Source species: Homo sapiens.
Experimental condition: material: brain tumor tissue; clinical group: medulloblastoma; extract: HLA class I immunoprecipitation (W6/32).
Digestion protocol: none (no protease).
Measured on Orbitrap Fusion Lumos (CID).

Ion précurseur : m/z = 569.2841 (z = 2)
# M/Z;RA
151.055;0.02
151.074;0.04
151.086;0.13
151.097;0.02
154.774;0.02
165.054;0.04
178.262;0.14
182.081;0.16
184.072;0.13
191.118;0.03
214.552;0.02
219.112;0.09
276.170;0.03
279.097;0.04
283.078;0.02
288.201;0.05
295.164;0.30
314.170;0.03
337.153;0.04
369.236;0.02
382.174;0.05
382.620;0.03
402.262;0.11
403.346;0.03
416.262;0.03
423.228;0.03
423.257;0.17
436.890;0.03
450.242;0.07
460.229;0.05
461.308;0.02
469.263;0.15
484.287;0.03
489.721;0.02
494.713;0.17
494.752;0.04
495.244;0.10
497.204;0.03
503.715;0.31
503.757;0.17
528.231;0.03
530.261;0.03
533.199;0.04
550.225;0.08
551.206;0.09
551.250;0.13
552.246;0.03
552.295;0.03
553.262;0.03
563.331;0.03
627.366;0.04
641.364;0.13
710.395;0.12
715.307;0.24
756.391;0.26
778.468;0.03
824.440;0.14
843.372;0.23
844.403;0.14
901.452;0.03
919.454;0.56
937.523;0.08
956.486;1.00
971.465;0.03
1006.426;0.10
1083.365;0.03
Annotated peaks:
956.486,b8
919.454,y7
295.164,y2
756.391,y6
715.307,b6
423.257,y3
182.081,y1
641.364,y5
219.112,b2
550.225,b5-H2O
460.229,y7²⁺
382.174,b3
279.097,internal YD
497.204,b4
276.170,internal FK
191.118,a2
Likeliest peptide: FAYDAFKIY (high, 99%)
Modifications: none
Formula: C58H76N10O14
Precursor mass error: -0.5 ppm
Intensity explained: 48%
Bond coverage: 6 of 8
Source protein: CKLF-like MARVEL transmembrane domain-containing protein 5 (CMTM5, Q96DZ9)
Protein positions: 201-209
Order not fixed by the main ion series: F1-A2, A5-F6
Probably mixed in: AELNFFQRI, 2+, precursor 569.31. Ions: y2 288.201, b3 314.170, y3 416.262, y4 563.331, y5 710.395, y6 824.440, y7 937.523